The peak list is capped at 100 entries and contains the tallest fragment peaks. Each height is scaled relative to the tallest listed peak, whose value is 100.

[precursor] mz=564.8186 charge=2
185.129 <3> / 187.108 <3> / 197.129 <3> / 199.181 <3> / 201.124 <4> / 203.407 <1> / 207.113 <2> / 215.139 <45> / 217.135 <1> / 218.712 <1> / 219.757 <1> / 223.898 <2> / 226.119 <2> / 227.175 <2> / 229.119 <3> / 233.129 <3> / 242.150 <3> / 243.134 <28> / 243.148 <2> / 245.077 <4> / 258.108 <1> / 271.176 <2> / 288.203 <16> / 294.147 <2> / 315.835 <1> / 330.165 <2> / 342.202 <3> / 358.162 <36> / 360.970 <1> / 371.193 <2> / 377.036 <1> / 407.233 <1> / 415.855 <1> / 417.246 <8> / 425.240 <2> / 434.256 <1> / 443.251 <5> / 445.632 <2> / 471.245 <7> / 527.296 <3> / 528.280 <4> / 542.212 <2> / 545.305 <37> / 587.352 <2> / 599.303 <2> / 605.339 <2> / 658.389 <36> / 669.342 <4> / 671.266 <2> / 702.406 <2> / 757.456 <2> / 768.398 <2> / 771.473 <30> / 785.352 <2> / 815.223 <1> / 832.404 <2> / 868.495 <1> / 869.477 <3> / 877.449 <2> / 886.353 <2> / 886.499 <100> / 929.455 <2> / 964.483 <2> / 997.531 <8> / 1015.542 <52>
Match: IEDLIQELR
Confidence: 99%
Competing matches: none in contention
Chemical formula: C49H85N13O17 | Theoretical neutral mass: 1127.6186 Da | Mass error: +3.5 ppm | Share of listed intensity explained: 86% | Bonds covered: 7 of 8 | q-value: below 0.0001 | Taxon: Chlorobaculum tepidum | Stretches of unproven order: L8-R9
Annotated peaks: 199.181 internal-LI-28 | 201.124 internal-DL-28 | 215.139 a2 | 227.175 internal-LI | 229.119 internal-DL | 242.150 internal-IQ | 243.134 b2 | 245.077 internal-ED | 258.108 internal-QE | 271.176 y2-17 | 288.203 y2 | 330.165 a3 | 342.202 internal-DLI | 358.162 b3 | 371.193 internal-IQE | 417.246 y3 | 443.251 a4 | 471.245 b4 | 527.296 y4-18 | 528.280 y4-17 | 545.305 y4 | 658.389 y5 | 771.473 y6 | 868.495 y7-18 | 869.477 y7-17 | 886.499 y7 | 997.531 y8-18 | 1015.542 y8

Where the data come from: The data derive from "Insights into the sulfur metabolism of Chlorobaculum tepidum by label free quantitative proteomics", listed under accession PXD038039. Species: Chlorobaculum tepidum TLS. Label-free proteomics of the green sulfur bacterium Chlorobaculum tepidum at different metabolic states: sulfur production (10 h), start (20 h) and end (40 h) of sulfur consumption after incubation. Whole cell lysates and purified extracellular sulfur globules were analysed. Experimental condition: material: whole cell lysate; time: 40 hours post incubation. enzyme=trypsin. Precursors were fragmented using HCD.